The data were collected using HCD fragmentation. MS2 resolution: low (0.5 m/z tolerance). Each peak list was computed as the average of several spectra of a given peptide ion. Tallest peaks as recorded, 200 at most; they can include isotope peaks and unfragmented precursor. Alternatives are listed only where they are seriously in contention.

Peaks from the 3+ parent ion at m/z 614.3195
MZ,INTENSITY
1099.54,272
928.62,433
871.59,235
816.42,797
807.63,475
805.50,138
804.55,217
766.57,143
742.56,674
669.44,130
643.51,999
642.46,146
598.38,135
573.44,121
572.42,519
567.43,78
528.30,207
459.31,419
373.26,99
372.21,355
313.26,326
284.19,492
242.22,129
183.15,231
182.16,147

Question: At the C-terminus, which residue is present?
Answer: Lysine, written K.

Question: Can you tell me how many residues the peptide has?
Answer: The peptide has 17 residues.

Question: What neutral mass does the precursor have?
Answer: That works out to 1839.937 Da: (m/z − 1.00728) × 3.

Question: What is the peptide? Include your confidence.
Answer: SHFSIDEPGEVAIQALK
Assignment confidence: very high

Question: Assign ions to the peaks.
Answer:
y2-H2O: 242.22
y3-H2O: 313.26
b3: 372.21
b3 M+1: 373.26
y4 or b4: 459.31
y5: 572.42
y5 M+1: 573.44
y6: 643.51
b6-H2O: 669.44
y7: 742.56
b7: 816.42
y8: 871.59
y9: 928.62
b10: 1099.54

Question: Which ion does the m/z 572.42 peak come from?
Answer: The signal at m/z 572.42 is annotated y5: the last 5 residues (IQALK), charge 1+.

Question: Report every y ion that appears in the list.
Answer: y5, y6, y7, y8 and y9.

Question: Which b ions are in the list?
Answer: b3, b7 and b10.